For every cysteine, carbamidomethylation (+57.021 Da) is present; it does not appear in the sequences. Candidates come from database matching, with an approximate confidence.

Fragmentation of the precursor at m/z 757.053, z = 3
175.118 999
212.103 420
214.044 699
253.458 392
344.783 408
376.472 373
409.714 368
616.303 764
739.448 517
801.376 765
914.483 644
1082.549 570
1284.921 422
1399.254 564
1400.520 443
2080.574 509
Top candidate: ITYPDSIVSPNPALNASAPADR (low, 60%)
Measured neutral mass: 2268.137 Da
Fragment matches: 175.12 y1; 801.38 y8; 616.30 y6; 914.48 y9; 1082.55 y11; 212.10 int(PN)

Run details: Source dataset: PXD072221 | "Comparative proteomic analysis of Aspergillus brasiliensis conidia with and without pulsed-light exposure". Sample from Aspergillus brasiliensis CBS 101740. Conditions of this sample: strain: CBS 101740; material: conidia; treatment: untreated control; dose: 0 J/cm2. Proteolysis was carried out with trypsin. Source instrument: Q Exactive HF.